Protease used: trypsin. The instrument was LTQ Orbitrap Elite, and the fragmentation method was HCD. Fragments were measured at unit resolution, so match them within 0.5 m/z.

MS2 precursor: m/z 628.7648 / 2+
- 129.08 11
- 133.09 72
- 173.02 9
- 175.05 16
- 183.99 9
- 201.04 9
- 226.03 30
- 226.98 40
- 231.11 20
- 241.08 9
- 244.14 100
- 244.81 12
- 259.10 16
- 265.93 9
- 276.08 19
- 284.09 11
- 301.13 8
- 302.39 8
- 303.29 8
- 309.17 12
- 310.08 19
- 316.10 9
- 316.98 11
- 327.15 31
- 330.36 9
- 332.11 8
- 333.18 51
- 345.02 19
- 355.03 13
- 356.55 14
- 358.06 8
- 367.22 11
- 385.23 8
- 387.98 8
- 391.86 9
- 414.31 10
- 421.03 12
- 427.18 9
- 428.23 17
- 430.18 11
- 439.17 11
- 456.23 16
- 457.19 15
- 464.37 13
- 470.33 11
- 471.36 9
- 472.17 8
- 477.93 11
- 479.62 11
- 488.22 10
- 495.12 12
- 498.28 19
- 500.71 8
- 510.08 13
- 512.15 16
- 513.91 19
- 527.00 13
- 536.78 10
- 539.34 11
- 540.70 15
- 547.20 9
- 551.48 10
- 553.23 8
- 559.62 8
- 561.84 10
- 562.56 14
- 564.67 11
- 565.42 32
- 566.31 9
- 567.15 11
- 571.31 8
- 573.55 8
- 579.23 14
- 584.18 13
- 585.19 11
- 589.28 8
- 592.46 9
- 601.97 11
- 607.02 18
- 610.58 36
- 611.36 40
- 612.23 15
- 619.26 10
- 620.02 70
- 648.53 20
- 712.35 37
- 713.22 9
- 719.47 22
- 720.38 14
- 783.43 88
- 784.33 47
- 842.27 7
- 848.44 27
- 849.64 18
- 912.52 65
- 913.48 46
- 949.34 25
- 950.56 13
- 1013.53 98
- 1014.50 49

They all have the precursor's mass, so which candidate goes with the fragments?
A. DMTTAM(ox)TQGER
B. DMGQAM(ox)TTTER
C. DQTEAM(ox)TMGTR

DQTEAM(ox)TMGTR, candidate C. Ion matches (b and y): 2 for A, 3 for B and 15 for C.

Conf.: high
Peak labels: b2 = 244.14; y9 = 1013.53; y7 = 783.43; precursor-H2O 2+ = 620.02; y8 = 912.52; y3 = 333.18; y9 isotope = 1014.50; y7 isotope = 784.33; y8 isotope = 913.48; b2-NH3 = 226.98; y6 = 712.35; y5 = 565.42; b3-H2O = 327.15; b2-H2O = 226.03; y2 = 276.08; b3 = 345.02; b4-H2O = 456.23; y1 = 175.05; y4 = 464.37; y6 isotope = 713.22; y5 isotope = 566.31